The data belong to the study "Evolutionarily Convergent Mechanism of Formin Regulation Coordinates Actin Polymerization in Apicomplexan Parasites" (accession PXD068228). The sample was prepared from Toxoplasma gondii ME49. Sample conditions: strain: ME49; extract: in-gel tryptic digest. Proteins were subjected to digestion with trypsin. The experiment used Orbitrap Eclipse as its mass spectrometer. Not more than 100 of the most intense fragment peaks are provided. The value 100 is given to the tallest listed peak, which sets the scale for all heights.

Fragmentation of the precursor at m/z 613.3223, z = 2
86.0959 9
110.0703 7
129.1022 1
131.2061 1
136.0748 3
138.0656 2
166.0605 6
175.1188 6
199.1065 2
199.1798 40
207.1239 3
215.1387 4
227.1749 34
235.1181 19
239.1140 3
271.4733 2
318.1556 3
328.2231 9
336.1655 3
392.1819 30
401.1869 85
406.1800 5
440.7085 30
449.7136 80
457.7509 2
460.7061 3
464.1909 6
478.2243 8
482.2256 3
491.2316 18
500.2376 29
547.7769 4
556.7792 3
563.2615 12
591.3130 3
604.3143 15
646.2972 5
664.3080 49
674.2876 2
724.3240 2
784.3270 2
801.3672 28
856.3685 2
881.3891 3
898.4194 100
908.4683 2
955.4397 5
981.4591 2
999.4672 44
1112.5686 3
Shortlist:
* LITPHTVC[Carbamidomethyl]ER: 0.99
Modified residues: carbamidomethylation on C8
Formula: C52H88N16O16S
Theoretical neutral mass: 1224.6285 Da
Error: +1.3 ppm
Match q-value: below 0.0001
Stretches of unproven order: C8-E9
Interpreted peaks: 86.0959 Imm-L/I, 110.0703 Imm-H, 175.1188 y1, 199.1065 internal TP, 199.1798 a2, 207.1239 internal PH-CO, 215.1387 internal IT, 227.1749 b2, 235.1181 internal PH, 239.1140 internal HT, 318.1556 internal TPH-H2O, 328.2231 b3, 336.1655 internal TPH, 392.1819 y6-H2O 2+, 401.1869 y6 2+, 440.7085 y7-H2O 2+, 449.7136 y7 2+, 464.1909 y3, 491.2316 y8-H2O 2+, 500.2376 y8 2+, 547.7769 y9-H2O 2+, 556.7792 y9 2+, 563.2615 y4, 604.3143 prec-H2O 2+, 646.2972 y5-H2O, 664.3080 y5, 801.3672 y6, 881.3891 y7-NH3, 898.4194 y7, 981.4591 y8-H2O, 999.4672 y8